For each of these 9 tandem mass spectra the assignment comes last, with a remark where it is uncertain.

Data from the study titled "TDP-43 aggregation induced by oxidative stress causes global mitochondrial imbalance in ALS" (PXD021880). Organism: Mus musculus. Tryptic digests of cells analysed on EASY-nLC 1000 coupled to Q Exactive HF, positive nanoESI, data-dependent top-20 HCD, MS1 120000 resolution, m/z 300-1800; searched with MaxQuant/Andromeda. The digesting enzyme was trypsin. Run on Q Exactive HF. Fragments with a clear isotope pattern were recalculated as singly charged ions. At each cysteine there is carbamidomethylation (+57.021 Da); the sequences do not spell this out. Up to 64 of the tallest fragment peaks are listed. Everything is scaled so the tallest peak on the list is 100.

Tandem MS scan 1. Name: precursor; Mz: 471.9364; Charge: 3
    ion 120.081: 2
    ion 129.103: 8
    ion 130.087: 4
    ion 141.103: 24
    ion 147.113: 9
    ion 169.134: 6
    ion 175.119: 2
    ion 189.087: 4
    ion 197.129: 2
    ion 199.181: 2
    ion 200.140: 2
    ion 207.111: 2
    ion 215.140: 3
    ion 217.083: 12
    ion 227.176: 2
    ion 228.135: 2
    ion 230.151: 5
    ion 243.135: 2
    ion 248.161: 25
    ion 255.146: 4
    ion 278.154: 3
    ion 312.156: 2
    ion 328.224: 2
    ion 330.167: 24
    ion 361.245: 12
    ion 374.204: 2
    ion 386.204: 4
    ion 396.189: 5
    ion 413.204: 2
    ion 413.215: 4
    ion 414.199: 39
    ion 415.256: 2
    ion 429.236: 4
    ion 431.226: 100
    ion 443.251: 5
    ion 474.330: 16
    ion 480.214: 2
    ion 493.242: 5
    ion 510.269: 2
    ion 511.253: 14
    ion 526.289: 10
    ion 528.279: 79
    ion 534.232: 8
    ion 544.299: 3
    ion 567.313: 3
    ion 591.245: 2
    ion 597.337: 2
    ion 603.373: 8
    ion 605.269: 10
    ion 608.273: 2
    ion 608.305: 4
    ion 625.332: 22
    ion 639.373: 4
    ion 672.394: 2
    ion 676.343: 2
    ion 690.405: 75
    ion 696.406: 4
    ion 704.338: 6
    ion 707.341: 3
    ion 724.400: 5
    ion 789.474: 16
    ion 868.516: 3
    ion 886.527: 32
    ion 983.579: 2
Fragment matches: no ion series assigned
Interpretation: unidentified
Measured neutral mass: 1412.787 Da

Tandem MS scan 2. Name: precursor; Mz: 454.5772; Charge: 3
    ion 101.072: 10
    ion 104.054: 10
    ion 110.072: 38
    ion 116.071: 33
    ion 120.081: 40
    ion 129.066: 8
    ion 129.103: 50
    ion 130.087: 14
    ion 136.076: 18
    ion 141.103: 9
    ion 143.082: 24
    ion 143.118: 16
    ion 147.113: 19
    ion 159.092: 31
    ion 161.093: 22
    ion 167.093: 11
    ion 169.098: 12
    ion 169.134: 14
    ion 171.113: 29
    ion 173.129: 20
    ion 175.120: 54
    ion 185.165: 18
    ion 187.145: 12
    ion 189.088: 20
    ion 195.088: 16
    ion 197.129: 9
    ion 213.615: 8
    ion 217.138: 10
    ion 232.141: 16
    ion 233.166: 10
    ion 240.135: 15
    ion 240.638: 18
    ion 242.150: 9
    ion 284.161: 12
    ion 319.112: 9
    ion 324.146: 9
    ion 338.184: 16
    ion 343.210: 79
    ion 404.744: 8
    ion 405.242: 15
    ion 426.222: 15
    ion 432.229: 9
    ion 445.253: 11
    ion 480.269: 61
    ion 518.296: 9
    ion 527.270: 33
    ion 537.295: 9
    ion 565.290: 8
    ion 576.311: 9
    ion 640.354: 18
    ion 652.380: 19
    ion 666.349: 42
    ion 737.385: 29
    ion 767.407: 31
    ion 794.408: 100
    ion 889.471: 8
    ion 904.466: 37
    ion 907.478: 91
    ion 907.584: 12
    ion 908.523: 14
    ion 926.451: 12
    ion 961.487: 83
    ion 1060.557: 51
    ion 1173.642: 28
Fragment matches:
175.120	y1
232.141	y2
666.349	b7
737.385	b8
794.408	b9
1173.642	y13-H2O
143.082	a2
240.135	int. PAA
Interpretation: (ac)-AGDPALVAGPAAPGR [30%]
Measured neutral mass: 1360.710 Da

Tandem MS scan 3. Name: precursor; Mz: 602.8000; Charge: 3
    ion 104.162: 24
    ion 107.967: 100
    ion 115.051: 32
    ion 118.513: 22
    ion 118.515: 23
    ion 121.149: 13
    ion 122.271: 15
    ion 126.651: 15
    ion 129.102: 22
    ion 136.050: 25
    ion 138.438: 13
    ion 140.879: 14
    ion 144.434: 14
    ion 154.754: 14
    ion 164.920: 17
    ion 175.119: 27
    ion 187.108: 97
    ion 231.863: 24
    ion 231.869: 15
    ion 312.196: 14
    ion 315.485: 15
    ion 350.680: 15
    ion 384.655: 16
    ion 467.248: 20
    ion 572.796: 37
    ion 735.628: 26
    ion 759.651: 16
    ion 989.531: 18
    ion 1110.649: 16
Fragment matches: no ion series assigned
Interpretation: no confident match
Measured neutral mass: 1805.378 Da

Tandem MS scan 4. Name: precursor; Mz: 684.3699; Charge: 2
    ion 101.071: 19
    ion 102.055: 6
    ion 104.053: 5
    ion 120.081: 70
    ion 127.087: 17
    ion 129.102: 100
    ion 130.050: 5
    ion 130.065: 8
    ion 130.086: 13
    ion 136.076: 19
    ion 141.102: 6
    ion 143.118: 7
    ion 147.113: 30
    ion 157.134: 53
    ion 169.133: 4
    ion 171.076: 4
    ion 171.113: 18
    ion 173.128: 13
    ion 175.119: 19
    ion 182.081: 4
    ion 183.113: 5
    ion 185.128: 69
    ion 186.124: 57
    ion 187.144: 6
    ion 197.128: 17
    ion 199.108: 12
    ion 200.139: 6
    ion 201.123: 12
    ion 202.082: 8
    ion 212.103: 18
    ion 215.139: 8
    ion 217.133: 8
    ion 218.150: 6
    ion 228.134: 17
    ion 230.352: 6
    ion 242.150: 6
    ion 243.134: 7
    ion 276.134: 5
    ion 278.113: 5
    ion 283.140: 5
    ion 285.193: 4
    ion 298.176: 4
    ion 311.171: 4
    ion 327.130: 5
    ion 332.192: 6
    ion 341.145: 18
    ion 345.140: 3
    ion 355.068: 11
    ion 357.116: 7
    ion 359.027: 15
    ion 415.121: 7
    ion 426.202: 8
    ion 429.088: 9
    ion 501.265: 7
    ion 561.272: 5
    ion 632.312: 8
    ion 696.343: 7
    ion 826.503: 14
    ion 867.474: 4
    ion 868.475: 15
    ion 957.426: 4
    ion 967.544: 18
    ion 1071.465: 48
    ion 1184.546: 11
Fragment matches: no ion series assigned
Interpretation: unidentified
Measured neutral mass: 1366.725 Da

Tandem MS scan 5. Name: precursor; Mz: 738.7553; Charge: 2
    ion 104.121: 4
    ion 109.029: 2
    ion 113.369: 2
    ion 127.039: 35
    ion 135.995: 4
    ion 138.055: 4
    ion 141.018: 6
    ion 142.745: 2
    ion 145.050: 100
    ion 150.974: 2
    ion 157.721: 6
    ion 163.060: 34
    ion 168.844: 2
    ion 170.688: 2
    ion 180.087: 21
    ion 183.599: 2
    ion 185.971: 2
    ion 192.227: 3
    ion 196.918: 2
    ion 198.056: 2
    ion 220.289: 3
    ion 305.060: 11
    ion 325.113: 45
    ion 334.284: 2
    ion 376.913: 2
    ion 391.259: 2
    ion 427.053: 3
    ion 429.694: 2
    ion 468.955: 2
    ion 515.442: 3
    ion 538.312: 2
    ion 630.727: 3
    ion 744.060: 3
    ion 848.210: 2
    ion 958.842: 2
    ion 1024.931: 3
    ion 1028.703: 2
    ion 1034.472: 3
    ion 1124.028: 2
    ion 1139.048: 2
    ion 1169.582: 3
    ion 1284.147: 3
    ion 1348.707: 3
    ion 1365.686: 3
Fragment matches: no ion series assigned
Interpretation: no confident match
Measured neutral mass: 1475.496 Da

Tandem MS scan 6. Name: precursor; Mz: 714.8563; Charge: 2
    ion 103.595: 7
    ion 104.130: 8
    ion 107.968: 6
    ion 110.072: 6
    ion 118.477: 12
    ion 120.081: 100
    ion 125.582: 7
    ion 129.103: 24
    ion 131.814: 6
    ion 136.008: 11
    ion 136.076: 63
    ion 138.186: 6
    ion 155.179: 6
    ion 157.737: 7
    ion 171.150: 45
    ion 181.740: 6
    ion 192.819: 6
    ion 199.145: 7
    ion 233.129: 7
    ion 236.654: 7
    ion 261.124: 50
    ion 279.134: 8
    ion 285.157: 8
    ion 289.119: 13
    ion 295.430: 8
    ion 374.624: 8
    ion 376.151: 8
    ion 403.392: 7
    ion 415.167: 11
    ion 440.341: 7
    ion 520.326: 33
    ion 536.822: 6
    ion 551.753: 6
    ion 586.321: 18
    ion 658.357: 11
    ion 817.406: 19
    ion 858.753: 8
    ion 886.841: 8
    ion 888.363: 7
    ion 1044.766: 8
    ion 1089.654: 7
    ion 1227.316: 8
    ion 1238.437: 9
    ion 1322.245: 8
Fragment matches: no ion series assigned
Interpretation: unidentified
Measured neutral mass: 1427.698 Da

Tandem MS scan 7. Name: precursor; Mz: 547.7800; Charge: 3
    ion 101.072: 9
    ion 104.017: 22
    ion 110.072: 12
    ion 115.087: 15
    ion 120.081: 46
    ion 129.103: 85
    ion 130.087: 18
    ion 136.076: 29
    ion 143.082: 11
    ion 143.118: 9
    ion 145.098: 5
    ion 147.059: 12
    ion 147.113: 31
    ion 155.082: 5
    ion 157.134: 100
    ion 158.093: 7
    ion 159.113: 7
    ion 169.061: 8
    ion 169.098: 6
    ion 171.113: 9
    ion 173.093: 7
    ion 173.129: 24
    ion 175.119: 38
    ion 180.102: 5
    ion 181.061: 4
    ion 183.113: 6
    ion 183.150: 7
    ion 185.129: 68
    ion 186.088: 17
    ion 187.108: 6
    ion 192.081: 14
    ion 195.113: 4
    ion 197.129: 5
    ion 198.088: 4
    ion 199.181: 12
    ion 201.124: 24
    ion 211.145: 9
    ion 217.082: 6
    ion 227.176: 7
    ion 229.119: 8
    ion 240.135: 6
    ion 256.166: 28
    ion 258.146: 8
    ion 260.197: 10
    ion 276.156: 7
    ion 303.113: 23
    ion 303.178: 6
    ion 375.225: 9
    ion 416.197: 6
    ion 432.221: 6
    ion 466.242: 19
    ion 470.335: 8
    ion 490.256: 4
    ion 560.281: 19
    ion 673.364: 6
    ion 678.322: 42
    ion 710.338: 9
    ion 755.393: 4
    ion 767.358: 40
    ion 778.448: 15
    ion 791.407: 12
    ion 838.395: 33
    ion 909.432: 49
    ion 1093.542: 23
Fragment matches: no ion series assigned
Interpretation: unidentified
Measured neutral mass: 1640.318 Da

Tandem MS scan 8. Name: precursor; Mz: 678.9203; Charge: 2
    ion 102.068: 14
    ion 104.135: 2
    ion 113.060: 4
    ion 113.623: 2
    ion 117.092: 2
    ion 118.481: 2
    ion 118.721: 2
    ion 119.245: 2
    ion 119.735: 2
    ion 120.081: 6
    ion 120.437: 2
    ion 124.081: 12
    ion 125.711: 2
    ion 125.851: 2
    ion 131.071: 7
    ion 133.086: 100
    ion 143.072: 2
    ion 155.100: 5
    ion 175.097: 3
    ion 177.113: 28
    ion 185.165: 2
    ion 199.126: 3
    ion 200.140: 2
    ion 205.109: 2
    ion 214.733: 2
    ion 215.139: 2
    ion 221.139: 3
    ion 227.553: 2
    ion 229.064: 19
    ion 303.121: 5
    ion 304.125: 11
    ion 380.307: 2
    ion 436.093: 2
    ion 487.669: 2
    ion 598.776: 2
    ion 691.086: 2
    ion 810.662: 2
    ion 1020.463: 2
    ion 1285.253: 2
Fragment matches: no ion series assigned
Interpretation: unknown
Measured neutral mass: 1355.826 Da

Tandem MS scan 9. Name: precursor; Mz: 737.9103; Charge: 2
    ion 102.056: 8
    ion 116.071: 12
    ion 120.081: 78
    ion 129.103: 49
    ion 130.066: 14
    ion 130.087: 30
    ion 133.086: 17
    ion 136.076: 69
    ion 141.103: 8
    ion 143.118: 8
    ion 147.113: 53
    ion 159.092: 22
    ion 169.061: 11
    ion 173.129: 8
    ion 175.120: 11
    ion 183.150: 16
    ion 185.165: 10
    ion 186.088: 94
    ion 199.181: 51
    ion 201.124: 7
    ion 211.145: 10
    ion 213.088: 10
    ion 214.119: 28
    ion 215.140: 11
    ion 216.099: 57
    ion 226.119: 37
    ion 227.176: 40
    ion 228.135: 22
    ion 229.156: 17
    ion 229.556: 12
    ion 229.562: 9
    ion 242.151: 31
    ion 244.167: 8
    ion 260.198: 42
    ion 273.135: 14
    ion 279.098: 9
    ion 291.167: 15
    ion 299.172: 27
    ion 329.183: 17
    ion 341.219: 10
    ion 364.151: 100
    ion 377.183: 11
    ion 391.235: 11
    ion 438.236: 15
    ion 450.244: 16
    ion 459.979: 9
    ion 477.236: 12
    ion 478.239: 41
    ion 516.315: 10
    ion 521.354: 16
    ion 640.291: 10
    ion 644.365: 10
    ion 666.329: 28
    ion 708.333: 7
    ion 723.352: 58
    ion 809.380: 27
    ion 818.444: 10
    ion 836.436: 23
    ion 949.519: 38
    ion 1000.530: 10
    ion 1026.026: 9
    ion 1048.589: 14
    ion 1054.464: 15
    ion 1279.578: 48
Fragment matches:
147.113	y1
291.167	y3
438.236	y4
666.329	y6
723.352	y7
836.436	y8
949.519	y9
1048.589	y10
186.088	b2
299.172	b3
129.103	y1-H2O
130.087	y1-NH3
169.061	b2-NH3
341.219	int. IQV
120.081	imm(F)
Interpretation: GQIQVILGPMFSGK [99%]
Mass error: +3.2 ppm; Measured neutral mass: 1473.806 Da